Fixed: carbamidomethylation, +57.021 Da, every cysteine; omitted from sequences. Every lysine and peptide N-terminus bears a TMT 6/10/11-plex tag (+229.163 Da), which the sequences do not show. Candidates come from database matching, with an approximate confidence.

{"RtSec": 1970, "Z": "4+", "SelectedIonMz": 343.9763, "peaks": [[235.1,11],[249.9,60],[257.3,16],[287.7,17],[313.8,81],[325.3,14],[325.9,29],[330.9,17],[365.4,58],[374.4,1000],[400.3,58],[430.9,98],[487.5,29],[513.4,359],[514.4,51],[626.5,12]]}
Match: AVLIPHHK
Confidence in the match: 99%
Elemental formula: C59[13C]8H111N15[15N]2O13
Calculated monoisotopic mass: 1371.8756 Da
Error: +0.3 ppm
Matched intensity: 93%
Backbone bonds with an ion: 3 of 7
Observed mass: 1371.876 Da
Residues the ladder does not order: A1-V2, H6-K8
Peak assignments: y4^2 = 374.4, y2 or b3 = 513.4, y5^2 or b6^2 = 430.9, b4^2 = 313.8, y4^3 = 249.9, b2 = 400.3, y4-H2O^2 = 365.4, y3^2 = 325.9, y6^2 = 487.5, b4 = 626.5

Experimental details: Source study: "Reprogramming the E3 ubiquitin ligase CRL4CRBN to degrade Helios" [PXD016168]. Taxonomy: Homo sapiens. The proteins underwent trypsin digestion. The fragmentation method was CID, and the measurements were made on Orbitrap Fusion Lumos. Fragments were measured at unit resolution, so match them within 0.5 m/z.